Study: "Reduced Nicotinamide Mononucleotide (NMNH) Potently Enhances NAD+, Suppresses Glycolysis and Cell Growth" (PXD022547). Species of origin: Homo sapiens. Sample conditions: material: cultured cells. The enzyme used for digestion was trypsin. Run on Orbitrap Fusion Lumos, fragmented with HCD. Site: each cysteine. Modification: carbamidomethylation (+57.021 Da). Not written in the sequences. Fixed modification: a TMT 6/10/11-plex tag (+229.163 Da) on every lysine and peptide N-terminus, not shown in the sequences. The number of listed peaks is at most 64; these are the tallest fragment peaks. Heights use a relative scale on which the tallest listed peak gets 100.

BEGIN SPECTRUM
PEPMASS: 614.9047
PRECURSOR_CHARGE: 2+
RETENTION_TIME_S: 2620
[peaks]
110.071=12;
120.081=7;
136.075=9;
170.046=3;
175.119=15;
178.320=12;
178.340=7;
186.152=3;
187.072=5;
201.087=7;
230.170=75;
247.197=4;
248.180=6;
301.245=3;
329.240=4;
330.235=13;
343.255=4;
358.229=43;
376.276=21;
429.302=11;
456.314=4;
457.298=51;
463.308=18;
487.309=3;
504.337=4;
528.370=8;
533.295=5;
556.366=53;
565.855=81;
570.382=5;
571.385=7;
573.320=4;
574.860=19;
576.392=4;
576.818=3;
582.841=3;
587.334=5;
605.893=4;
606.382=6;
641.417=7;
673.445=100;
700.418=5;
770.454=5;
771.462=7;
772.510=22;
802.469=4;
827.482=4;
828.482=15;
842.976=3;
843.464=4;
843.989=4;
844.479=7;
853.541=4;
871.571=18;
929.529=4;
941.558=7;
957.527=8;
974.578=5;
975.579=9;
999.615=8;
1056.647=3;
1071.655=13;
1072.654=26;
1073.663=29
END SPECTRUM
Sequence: QVVPISK [0.99]
Modified residues: only the fixed ones
Formula: C51[13C]8H103N11[15N]2O14
Precursor mass error: -0.7 ppm
Intensity explained: 48%
Cleavages seen: 6 of 6
Taxon: Homo sapiens
Residues whose order the peaks leave open: none
Matched peaks: 230.170 = whole tag, 330.235 = a1, 358.229 = b1, 376.276 = y1, 429.302 = a2, 457.298 = b2, 463.308 = y2, 528.370 = a3, 556.366 = b3, 576.392 = y3, 673.445 = y4, 772.510 = y5, 853.541 = b6